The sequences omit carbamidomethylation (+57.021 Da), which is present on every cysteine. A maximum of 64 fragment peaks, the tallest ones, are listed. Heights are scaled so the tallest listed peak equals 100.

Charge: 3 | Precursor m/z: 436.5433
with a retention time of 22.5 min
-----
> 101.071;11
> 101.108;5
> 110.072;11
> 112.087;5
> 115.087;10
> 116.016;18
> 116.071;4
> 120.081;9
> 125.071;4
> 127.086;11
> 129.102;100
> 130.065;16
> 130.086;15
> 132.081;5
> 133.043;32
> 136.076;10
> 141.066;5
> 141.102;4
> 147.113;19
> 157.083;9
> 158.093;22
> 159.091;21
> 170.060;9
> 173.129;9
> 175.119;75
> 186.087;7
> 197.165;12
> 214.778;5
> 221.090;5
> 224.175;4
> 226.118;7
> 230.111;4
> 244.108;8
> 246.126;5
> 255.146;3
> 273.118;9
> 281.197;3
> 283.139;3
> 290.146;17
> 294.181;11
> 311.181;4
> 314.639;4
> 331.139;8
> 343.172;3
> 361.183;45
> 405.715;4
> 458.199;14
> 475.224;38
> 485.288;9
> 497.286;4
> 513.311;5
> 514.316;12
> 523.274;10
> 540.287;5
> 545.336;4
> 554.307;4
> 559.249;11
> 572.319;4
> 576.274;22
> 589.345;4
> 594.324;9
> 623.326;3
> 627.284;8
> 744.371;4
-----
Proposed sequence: KIWGSCTNADR
Match confidence: 99%
PTMs: only the fixed ones; Elemental formula: C54H86N18O18S; Precursor mass error: -0.6 ppm; Matched intensity: 45%; Bonds covered: 7 of 10; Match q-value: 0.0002; Protein's organism: Dreissena polymorpha; Observed mass: 1306.608 Da
Assigned peaks:
mz,ion
175.119,y1
290.146,y2
361.183,y3
475.224,y4
576.274,y5
485.288,b4
572.319,b5
158.093,y1-NH3
273.118,y2-NH3
343.172,y3-H2O
458.199,y4-NH3
559.249,y5-NH3
224.175,b2-H2O
554.307,b5-H2O
101.108,a1
331.139,int(WGS)
112.087,imm(R-NH3)
133.043,imm(C(cam))
159.091,imm(W)

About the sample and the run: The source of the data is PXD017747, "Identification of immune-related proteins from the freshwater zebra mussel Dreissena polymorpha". Species of origin: Dreissena polymorpha. Proteins were digested with trypsin. Note that the instrument was Q Exactive HF.